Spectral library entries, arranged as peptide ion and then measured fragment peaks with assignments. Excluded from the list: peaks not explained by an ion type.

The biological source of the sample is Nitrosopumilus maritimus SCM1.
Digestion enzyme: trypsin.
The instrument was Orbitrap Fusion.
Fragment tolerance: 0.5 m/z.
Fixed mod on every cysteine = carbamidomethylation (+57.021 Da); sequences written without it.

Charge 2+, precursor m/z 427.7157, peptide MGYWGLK
129.1[23.94%] = y_1-H2O
136.1[28.61%] = imm Y
147.1[22.33%] = y_1
159.1[22.47%] = imm W
171.1[2.52%] = b_2-H2O
189.1[9.67%] = b_2
242.2[2.92%] = y_2-H2O
260.3[12.74%] = y_2
317.3[37.13%] = y_3
352.2[3.02%] = b_3
503.3[34.25%] = y_4
504.4[9.27%] = y_4+i
577.3[4.82%] = b_5-H2O
595.3[4.95%] = b_5
666.4[14.64%] = y_5
667.5[4.20%] = y_5+i
723.4[100.00%] = y_6
Confidence: 99%

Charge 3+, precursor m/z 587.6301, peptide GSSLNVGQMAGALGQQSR
157.2[6.87%] = y_1-H2O
175.1[8.75%] = y_1
214.1[6.67%] = b_3-H2O
262.2[6.56%] = y_2
327.2[8.71%] = b_4-H2O
344.7[9.06%] = y_6²⁺
390.2[8.16%] = y_3
459.3[5.44%] = b_5
518.4[16.53%] = y_4
540.3[3.98%] = b_6-H2O
575.4[100.00%] = y_5
576.3[31.91%] = y_5+i
615.4[4.28%] = b_7
688.4[29.86%] = y_6
689.4[9.95%] = y_6+i
725.4[4.38%] = b_8-H2O
726.4[5.26%] = b_8-NH3
743.4[6.25%] = b_8
759.4[6.29%] = y_7
816.5[40.67%] = y_8
817.5[19.30%] = y_8+i
887.5[14.45%] = y_9
888.5[9.14%] = y_9+i
1018.6[5.58%] = y_10
1073.5[7.60%] = b_12
Confidence: 99%